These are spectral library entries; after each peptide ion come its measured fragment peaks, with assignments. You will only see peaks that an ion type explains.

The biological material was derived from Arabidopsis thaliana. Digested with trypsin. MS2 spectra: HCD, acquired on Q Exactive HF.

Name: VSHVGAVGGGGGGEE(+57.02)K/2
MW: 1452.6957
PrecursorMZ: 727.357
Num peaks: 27
102.055 6 imm. E
110.072 90 imm. H
129.103 27 y1-H2O
147.113 13 y1
209.141 25 int HV-CO
225.098 25 int SH
237.134 17 int HV
306.156 56 b3-H2O
315.165 6 y2-H2O
324.167 100 b3
333.177 21 y2
381.188 14 int SHVG
395.239 12 a4
423.237 13 b4
462.223 6 y3
480.258 13 b5
523.297 6 a6
551.293 15 b6
633.289 14 y6
634.303 7 y14++
690.307 15 y7
747.328 19 y8
804.350 44 y9
903.420 28 y10
974.455 23 y11
1031.475 75 y12
1130.549 28 y13
ID confidence: 85%
Competing matches: VSHVGAVGGGGGGE(+57.02)EK	5%